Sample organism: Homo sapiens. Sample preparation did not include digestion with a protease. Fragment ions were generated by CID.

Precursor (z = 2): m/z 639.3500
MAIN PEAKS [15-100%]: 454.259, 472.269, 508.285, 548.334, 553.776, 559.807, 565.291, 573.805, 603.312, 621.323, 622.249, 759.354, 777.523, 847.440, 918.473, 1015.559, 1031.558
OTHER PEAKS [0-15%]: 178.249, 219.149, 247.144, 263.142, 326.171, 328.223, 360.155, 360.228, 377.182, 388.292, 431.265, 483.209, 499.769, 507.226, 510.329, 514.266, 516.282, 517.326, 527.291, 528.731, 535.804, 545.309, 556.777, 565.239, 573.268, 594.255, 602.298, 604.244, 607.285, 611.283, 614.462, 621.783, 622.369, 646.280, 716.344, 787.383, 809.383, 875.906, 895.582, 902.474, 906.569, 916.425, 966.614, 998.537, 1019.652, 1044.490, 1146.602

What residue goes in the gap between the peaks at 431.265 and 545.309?
Gap: 114.044 | Match: asparagine (N) | Residue mass: 114.043

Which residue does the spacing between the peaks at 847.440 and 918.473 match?
For a gap of 71.033, the match is alanine (A), with residue mass 71.037.

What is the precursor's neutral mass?
From (m/z − 1.00728) × 2 we get 1276.685 Da.

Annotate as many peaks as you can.
mz,ion
263.142,y2
847.440,y7
918.473,y8
1031.558,y9
516.282,y9^2
247.144,b2
360.228,b3
431.265,b4
545.309,b5
902.474,b8
1015.559,b9
508.285,b9^2
1146.602,b10
573.805,b10^2
998.537,b9-NH3
499.769,b9-NH3^2
565.291,b10-NH3^2
219.149,a2

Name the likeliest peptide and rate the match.
* VFLANKDNLMI (prob. 0.99)

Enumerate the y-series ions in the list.
y2, y7, y8 and y9.

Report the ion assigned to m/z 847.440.
The peak at m/z 847.440 is assigned to y7, which represents the last 7 residues (NKDNLMI), charge 1+.